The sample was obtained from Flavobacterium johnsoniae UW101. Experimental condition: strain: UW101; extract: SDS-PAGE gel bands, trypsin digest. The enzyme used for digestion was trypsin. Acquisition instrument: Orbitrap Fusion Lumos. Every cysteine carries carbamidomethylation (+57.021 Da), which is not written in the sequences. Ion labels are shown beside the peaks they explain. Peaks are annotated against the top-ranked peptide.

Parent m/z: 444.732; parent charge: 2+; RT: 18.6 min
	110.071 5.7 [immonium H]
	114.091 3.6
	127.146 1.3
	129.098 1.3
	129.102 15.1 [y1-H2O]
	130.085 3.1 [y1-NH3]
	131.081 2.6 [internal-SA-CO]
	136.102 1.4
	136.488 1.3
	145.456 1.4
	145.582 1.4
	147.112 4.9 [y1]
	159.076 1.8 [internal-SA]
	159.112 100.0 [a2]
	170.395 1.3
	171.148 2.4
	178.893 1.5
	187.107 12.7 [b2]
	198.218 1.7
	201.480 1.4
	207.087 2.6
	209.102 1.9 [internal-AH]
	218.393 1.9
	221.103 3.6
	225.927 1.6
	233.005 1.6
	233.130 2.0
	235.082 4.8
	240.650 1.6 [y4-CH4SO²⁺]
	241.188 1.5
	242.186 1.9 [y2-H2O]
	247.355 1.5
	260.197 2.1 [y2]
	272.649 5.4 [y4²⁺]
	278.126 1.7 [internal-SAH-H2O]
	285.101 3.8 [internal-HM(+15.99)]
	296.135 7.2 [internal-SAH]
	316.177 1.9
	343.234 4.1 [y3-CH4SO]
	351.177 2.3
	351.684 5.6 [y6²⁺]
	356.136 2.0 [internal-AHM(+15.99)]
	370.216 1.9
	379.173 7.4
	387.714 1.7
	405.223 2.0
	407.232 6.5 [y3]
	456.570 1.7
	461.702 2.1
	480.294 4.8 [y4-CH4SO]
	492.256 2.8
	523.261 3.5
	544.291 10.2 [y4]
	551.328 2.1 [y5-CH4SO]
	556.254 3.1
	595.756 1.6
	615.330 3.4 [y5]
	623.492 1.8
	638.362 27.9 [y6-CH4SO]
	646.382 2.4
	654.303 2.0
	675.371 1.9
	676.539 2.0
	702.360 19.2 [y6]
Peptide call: SVSAHM(+15.99)IK, secure
Explained intensity: 76%; Bonds covered: 6 of 7; From protein: Polyphosphate kinase (ppk, A5FB84); Protein positions: 217-224